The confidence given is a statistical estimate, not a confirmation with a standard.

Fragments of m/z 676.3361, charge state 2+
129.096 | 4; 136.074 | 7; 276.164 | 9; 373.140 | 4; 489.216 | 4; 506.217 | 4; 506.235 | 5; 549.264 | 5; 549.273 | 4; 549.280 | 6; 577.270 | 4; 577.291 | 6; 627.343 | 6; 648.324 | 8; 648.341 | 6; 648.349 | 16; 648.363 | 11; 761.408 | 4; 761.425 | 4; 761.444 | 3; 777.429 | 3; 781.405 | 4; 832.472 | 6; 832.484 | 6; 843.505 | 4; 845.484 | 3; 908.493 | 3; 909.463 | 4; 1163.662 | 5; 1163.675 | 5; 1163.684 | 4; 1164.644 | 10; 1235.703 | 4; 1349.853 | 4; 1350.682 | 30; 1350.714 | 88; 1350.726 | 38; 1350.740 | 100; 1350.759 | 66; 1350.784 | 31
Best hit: AGEDFAIVASDTR (90%)
Chemical formula: C57H90N16O22; Share of listed intensity explained: 7%; Backbone bonds with an ion: 6 of 12; Taxon: Homo sapiens; Stretches of unproven order: A1-D4, A9-D11, T12-R13
What each peak is: 276.164 = y2, 373.140 = b4, 549.264 = y5, 648.324 = y6, 761.408 = y7, 832.472 = y8

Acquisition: This one is from Homo sapiens. Sample details: run type: fraction series; strain: IHW09075; material: HLA-homozygous B lymphoblastoid cells; medium: RPMI with 15% fetal bovine serum and sodium pyruvate; extract: HLA-DQ-bound peptides (SPVL3 antibody affinity eluate); fraction: RP-HPLC fraction 20. The peptides went into the measurement without being digested by a protease. What were the spectra measured on? TripleTOF 5600.